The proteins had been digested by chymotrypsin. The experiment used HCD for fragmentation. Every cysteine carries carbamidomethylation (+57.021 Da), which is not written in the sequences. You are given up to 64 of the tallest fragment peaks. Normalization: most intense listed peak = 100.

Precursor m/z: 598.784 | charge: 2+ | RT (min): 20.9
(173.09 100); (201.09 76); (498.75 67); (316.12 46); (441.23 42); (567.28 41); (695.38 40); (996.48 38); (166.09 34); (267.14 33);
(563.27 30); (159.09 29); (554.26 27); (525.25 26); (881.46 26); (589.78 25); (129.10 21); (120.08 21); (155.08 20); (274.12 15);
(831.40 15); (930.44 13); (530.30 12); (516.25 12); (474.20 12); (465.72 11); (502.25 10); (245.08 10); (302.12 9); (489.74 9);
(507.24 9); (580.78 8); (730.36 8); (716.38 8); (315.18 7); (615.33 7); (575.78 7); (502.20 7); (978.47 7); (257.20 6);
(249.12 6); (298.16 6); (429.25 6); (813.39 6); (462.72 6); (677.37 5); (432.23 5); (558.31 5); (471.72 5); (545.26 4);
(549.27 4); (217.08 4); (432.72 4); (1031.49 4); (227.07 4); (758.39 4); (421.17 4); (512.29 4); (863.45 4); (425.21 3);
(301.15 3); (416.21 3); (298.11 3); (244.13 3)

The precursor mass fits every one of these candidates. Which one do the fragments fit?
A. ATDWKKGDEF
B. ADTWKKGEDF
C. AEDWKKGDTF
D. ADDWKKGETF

The peptide is AEDWKKGDTF (C). The b and y ions that match come to 6 for A, 5 for B, 17 for C and 7 for D.

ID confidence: 0.99
Peak annotations: y1 = 166.09 | y2 = 267.14 | y5 = 567.28 | y6 = 695.38 | y7 = 881.46 | y7++ = 441.23 | y8 = 996.48 | y8++ = 498.75 | y9++ = 563.27 | b2 = 201.09 | b3 = 316.12 | b4 = 502.20 | b6 = 758.39 | b8 = 930.44 | b8++ = 465.72 | b9 = 1031.49 | b9++ = 516.25 | y2-H2O = 249.12 | y4-H2O = 421.17 | y5-H2O = 549.27 | y6-H2O = 677.37 | y7-H2O = 863.45 | y7-H2O++ = 432.23 | y7-NH3++ = 432.72 | y8-H2O = 978.47 | y8-H2O++ = 489.74 | y9-H2O++ = 554.26 | b3-H2O = 298.11 | b9-H2O++ = 507.24 | a2 = 173.09 | a4 = 474.20 | prec-H2O++ = 589.78 | internal-DT = 217.08 | internal-ED-H2O = 227.07 | internal-ED = 245.08 | internal-KK = 257.20 | internal-DW-CO = 274.12 | internal-KGD = 301.15 | internal-DW = 302.12 | internal-WK = 315.18 | internal-KKGD = 429.25 | internal-DWKK = 558.31 | Imm-F = 120.08 | Imm-W = 159.09